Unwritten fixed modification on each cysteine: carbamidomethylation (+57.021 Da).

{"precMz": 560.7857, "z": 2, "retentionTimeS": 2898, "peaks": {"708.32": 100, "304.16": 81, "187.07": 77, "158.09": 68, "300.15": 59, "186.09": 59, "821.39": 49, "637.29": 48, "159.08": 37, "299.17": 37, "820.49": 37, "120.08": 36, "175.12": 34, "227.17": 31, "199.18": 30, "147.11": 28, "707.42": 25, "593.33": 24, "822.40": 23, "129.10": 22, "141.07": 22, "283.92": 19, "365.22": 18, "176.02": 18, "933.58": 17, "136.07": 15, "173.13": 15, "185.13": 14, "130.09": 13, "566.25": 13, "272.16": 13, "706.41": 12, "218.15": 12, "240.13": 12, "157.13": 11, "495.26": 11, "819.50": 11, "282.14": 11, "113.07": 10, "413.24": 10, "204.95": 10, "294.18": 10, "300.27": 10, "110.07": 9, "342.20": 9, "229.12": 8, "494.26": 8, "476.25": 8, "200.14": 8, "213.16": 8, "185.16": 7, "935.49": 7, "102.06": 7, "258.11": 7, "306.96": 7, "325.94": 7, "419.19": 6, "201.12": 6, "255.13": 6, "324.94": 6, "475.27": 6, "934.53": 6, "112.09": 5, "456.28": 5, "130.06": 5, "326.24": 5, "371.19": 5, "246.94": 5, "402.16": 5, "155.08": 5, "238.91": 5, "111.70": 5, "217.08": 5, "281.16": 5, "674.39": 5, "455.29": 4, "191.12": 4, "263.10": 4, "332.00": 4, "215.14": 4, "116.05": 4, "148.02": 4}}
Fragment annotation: y1 at 175.12, y2 at 304.16, y3 at 419.19, y4 at 566.25, y5 at 637.29, y6 at 708.32, b2 at 187.07, b3 at 300.15, b4 at 413.24, y1-NH3 at 158.09, y3-NH3 at 402.16, y9-H2O^2+ at 494.26, b3-H2O at 282.14, a2 at 159.08, a3 at 272.16, AL-CO internal at 157.13, AL internal at 185.13, LL-CO internal at 199.18, LL internal at 227.17, FD internal at 263.10, immonium E at 102.06, immonium R-NH3 at 112.09, immonium F at 120.08
Assignment: DALLAAFDER (near certain)
PTMs: none | Chemical formula: C49H77N13O17 | Monoisotopic mass: 1119.5560 Da | Precursor error: +0.7 ppm | Share of listed intensity explained: 49% | Bond coverage: 8 of 9 | Observed mass: 1119.557 Da | Stretches of unproven order: D1-A2
Apparently also in the isolation window: NAILIVEFAK/2 at m/z 559.33, with y1 at 147.11, b2 at 186.09, y2 at 218.15, b3 at 299.17, y3 at 365.22, y5 at 593.33, y6 at 706.41, y7 at 819.50

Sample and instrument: The peptides result from digestion with trypsin. Acquired on Q Exactive HF-X.